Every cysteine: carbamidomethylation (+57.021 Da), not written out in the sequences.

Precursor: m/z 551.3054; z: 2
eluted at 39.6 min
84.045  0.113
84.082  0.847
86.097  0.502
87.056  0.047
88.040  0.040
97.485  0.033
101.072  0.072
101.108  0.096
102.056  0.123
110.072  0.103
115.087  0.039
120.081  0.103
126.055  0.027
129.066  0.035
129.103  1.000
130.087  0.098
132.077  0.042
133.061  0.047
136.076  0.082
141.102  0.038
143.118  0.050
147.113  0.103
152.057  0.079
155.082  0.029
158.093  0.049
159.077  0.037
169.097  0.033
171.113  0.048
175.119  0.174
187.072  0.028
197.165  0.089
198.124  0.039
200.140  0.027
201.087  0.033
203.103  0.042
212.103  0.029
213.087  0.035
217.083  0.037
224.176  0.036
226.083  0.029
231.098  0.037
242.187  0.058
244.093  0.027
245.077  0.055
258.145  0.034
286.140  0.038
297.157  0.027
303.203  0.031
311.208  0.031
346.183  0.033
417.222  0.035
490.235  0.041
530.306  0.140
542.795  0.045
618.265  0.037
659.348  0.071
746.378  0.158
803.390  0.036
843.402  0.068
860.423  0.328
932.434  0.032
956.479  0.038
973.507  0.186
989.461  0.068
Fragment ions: y1 +R (175.119), y3 +NG (346.183), y4 +A (417.222), y5 +L (530.306), y6 +E (659.348), y7 +S (746.378), y8 +N (860.423), y9 +L (973.507), b2 +KL (242.187), y1-NH3 (158.093), y8-NH3 (843.402), y9-NH3 (956.479), b2-H2O (224.176), a1 (101.108), precursor-NH3++ (542.795), imm E-H2O (84.045), imm K-NH3 (84.082), imm L/I (86.097), imm N (87.056), imm E (102.056)
Peptide: KLNSELANGR, 0.80 / KLNSEIANGR, 0.20
The I/L forms fit the peaks equally well.

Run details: Sample conditions: organism: Montipora capitata; material: coral tissue and skeletal matrix. Proteolytic enzyme: trypsin. Spectra from Q Exactive, fragmentation method HCD.